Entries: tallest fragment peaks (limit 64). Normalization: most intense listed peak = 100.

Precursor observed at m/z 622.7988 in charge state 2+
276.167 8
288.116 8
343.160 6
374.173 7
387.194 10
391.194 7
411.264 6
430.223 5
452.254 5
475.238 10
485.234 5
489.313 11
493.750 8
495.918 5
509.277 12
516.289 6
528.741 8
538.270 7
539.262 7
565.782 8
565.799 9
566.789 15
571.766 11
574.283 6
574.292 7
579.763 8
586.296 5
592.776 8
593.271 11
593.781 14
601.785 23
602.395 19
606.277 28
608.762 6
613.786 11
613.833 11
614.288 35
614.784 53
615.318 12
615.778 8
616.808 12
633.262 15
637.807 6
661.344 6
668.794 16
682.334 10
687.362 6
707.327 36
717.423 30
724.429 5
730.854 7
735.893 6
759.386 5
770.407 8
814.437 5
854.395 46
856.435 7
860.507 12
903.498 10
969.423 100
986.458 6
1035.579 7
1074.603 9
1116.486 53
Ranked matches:
- KFDFTMNWR (0.99)
Elemental formula: C58H81N15O14S
Precursor error: +1.8 ppm
Precursor neutral mass: 1243.583 Da
Residues whose order the peaks leave open: N7-R9
What each peak is:
276.167 8 b(2)
288.116 8 ?
343.160 6 ?
374.173 7 b(3)-NH3
387.194 10 ?
391.194 7 b(3)
411.264 6 ?
430.223 5 ?
452.254 5 ?
475.238 10 y(3)
485.234 5 ?
489.313 11 ?
493.750 8 ?
495.918 5 ?
509.277 12 ?
516.289 6 ?
528.741 8 ?
538.270 7 b(4)
539.262 7 ?
565.782 8 ?
565.799 9 ?
566.789 15 ?
571.766 11 ?
574.283 6 ?
574.292 7 ?
579.763 8 ?
586.296 5 ?
592.776 8 ?
593.271 11 ?
593.781 14 ?
601.785 23 ?
602.395 19 ?
606.277 28 y(4)
608.762 6 ?
613.786 11 precursor-H2O++
613.833 11 ?
614.288 35 precursor-NH3++
614.784 53 precursor-NH3++ 13C
615.318 12 ?
615.778 8 ?
616.808 12 ?
633.262 15 ?
637.807 6 ?
661.344 6 ?
668.794 16 ?
682.334 10 ?
687.362 6 ?
707.327 36 y(5)
717.423 30 ?
724.429 5 ?
730.854 7 ?
735.893 6 ?
759.386 5 ?
770.407 8 ?
814.437 5 ?
854.395 46 y(6)
856.435 7 ?
860.507 12 ?
903.498 10 ?
969.423 100 y(7)
986.458 6 ?
1035.579 7 ?
1074.603 9 ?
1116.486 53 y(8)

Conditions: The sample under study is from Flavobacterium sp. F52. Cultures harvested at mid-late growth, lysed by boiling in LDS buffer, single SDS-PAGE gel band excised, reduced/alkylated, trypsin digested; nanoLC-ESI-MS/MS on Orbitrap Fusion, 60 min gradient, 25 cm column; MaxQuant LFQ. Sample details: strain: DSM2064 (UW101); material: whole cells; medium: minimal A medium with xyloglucan. The protein sample was treated with trypsin for digestion. Acquisition instrument: Orbitrap Fusion.